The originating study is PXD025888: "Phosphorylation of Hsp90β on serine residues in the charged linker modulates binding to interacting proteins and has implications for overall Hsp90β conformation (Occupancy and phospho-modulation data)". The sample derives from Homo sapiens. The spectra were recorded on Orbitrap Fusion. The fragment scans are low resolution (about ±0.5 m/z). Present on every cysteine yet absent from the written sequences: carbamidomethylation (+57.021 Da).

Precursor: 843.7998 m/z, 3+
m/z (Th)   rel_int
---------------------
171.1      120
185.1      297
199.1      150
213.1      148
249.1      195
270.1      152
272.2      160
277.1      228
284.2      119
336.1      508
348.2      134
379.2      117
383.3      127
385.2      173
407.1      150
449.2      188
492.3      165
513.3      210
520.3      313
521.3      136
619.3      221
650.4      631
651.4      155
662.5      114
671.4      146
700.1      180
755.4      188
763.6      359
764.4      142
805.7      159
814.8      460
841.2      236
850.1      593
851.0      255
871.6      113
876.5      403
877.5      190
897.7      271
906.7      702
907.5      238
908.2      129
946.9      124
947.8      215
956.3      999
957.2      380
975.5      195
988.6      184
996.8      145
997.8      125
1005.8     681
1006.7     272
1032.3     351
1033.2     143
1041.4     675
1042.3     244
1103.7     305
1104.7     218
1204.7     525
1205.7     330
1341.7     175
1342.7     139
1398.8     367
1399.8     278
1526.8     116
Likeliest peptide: GDYLAVVLATQGHTQVLIHQLSR(+10)
Match probability: 0.99
Mods: a heavy SILAC label on R23
Calculated monoisotopic mass: 2528.3739 Da
Error: +1.5 ppm
Source protein: Ribosome biogenesis protein BOP1 (BOP1, Q14137)
Protein's organism: Homo sapiens
Observed mass: 2528.378 Da
Order not shown by the fragments: G1-Y3, Q15-V16
Annotation:
956.3 → y17++
906.7 → y16++
1005.8 → y18++
1041.4 → y19++
650.4 → y5+
850.1 → y15++
1204.7 → y10+
336.1 → b3+
814.8 → y14++
876.5 → y7+
1398.8 → y12+
763.6 → y6+
1205.7 → y10+ iso1
520.3 → b5+
1103.7 → y9+
185.1 → y1+
1399.8 → y12+ iso1
897.7 → y16-H2O++
841.2 → y15-H2O++
619.3 → b6+
1104.7 → y9+ iso1
513.3 → y4+
975.5 → y8+ or a10+
877.5 → y7+ iso1
449.2 → b4+
700.1 → y12++
1341.7 → y11+
385.2 → y3+
272.2 → y2+
651.4 → y5+ iso1
671.4 → y11++
996.8 → y18-H2O++
764.4 → y6+ iso1
1342.7 → y11+ iso1
521.3 → b5+ iso1
1526.8 → y13+
662.5 → y11-H2O++